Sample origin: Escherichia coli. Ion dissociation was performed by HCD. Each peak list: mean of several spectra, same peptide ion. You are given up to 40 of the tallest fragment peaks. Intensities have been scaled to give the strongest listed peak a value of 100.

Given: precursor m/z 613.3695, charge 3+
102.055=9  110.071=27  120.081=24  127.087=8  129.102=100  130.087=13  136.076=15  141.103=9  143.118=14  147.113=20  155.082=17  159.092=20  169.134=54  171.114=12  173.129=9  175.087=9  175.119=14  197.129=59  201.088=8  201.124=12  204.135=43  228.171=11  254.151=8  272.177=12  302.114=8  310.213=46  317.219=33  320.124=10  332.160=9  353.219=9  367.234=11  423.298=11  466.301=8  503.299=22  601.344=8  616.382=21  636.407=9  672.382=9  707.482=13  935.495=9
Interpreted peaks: {"129.102": "y1-H2O", "310.213": "internal-PVL", "204.135": "y2", "317.219": "y3", "503.299": "y4", "616.382": "y5", "159.092": "Imm-W", "147.113": "y1", "707.482": "b7", "130.087": "y1-NH3", "367.234": "internal-LGPV", "423.298": "internal-PVLL", "228.171": "b2", "935.495": "y7", "254.151": "internal-GPV"}
What it could be:
* VKPVLLGPVTW[Dioxidation]LWLGK - firm, 99%
PTMs: dioxidation on W11
Chemical formula: C91H144N20O20
Intensity explained: 50%
From protein: 5-methyltetrahydropteroyltriglutamate--homocysteine methyltransferase (metE, P25665)
Residues the ladder does not order: V1-K2, P3-G7, P8-V9, T10-W11